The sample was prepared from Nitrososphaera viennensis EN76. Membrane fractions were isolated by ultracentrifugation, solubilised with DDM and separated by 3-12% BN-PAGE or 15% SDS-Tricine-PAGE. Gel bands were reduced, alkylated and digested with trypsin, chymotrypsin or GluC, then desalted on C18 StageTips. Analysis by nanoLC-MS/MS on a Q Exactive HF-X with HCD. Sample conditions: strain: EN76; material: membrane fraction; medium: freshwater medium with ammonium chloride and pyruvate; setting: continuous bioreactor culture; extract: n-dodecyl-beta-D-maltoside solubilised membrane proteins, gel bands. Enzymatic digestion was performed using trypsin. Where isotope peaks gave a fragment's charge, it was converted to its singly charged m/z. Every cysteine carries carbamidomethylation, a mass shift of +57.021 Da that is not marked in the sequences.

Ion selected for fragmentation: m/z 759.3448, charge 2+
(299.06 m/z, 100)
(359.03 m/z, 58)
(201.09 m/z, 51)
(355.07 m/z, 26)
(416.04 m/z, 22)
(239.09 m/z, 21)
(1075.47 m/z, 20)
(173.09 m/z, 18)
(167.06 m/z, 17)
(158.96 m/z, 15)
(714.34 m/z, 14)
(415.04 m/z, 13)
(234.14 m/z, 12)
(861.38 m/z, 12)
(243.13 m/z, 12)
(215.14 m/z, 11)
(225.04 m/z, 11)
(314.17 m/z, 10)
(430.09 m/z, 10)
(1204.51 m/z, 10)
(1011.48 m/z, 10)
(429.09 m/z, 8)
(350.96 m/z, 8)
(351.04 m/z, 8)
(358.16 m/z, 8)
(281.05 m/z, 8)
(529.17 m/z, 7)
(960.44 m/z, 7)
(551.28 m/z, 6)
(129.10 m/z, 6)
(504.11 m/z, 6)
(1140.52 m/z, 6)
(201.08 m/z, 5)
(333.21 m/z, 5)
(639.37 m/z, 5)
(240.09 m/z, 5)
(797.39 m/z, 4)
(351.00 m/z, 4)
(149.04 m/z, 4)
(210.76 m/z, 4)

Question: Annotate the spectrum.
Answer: 234.14 y2+ | 333.21 y3+ | 551.28 y4+ | 714.34 y5+ | 861.38 y6+ | 960.44 y7+ | 1075.47 y8+ | 1204.51 y9+ | 201.09 b2+ | 314.17 b3+ | 129.10 y1-H2O+ | 797.39 y6-CH4SO+ | 1011.48 y8-CH4SO+ | 1140.52 y9-CH4SO+ | 173.09 a2+ | 358.16 int(LED) | 529.17 int(M(ox)YW(diox))

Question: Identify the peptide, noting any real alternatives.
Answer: AELEDVM(ox)YW(diox)VSK
Assignment confidence: 90%

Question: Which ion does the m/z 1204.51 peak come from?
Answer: For m/z 1204.51, the assignment is y9+: the last 9 residues (EDVMYWVSK), charge 1+.

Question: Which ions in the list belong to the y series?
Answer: y2, y3, y4, y5, y6, y7, y8 and y9.